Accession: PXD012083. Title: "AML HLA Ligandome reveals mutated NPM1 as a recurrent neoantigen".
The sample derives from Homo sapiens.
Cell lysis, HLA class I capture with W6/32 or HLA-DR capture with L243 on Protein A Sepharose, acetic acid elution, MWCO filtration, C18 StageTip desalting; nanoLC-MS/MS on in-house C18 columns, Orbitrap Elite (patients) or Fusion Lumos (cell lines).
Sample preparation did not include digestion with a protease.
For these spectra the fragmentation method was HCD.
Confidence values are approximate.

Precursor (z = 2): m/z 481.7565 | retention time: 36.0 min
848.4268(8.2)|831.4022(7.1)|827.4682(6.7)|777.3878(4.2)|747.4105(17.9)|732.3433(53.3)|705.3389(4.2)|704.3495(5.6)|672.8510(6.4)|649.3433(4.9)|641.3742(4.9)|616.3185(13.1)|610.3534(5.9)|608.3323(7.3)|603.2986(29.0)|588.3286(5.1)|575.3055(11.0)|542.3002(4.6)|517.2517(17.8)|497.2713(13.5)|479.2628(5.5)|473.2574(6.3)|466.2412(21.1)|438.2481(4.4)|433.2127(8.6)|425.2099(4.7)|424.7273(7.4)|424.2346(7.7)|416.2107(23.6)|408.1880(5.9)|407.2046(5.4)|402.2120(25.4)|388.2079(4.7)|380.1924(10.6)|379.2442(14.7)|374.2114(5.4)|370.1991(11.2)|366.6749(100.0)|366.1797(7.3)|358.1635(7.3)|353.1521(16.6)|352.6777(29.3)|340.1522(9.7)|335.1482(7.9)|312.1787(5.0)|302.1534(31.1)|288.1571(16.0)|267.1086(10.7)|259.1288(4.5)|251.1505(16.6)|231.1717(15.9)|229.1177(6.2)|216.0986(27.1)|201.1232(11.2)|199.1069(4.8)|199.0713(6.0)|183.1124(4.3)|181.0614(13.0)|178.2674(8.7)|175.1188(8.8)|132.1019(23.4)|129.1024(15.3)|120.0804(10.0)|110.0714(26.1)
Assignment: SQHLHEVL
Est. probability: 99%
Formula: C42H67N13O13
Mass error: +0.3 ppm
Backbone bonds with an ion: 7 of 7
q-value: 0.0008
Protein's organism: Homo sapiens
Precursor neutral mass: 961.498 Da
Fragment annotation:
  366.67 b6++
  732.34 b6
  302.15 b5++
  603.30 b5
  216.10 b2
  110.07 H immonium
  416.21 b7++
  132.10 y1
  466.24 b4
  747.41 y6
  517.25 internal HLHE
  251.15 internal HL
  353.15 b3
  231.17 y2
  497.27 y4
  201.12 internal EV-CO
  575.31 a5
  267.11 internal HE
  380.19 internal LHE
  335.15 b3-H2O
  358.16 b6-NH3++
  366.18 internal HEV
  831.40 b7
  229.12 internal EV
  199.07 b2-NH3
  610.35 y5
  704.35 a6
  479.26 y4-H2O
  407.20 b7-H2O++
  374.21 y6++
  388.21 internal HLH
  438.25 y7++